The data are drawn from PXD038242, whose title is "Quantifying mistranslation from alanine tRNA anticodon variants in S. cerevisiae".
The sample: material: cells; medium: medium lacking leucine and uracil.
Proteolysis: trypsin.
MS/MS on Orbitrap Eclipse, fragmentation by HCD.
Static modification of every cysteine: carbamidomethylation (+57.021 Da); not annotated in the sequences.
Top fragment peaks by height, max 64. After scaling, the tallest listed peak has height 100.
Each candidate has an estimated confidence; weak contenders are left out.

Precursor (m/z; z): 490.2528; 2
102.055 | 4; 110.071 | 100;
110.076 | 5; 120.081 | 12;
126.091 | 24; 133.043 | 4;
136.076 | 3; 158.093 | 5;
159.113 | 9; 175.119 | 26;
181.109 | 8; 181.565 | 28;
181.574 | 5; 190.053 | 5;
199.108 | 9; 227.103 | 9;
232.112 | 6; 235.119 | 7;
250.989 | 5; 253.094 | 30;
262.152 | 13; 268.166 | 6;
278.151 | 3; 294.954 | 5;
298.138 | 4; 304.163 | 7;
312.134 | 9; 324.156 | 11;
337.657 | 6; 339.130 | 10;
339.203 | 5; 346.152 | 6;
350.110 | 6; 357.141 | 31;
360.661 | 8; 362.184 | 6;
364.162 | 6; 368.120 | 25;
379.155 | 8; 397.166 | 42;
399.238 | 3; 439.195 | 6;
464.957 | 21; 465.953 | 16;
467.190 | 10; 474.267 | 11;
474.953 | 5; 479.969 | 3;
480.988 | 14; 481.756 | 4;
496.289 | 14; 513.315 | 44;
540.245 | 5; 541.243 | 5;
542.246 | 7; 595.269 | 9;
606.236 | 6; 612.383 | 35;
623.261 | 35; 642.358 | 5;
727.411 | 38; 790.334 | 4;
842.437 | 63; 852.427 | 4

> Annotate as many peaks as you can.
175.119,y1 +R
513.315,y4 +PK[+42.0106]A
612.383,y5 +V
727.411,y6 +D
842.437,y7 +D
253.094,b2 +HD
368.120,b3 +D
467.190,b4 +V
158.093,y1-NH3
399.238,y3-NH3
496.289,y4-NH3
350.110,b3-H2O
439.195,a4
268.166,int. PK[+42.0106]
339.203,int. PK[+42.0106]A
110.071,imm(H)
126.091,imm(K(ac)-NH3)

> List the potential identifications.
  HDDVPK[+42.0106]AR [firm, 99%]

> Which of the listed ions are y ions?
y1, y4, y5, y6 and y7.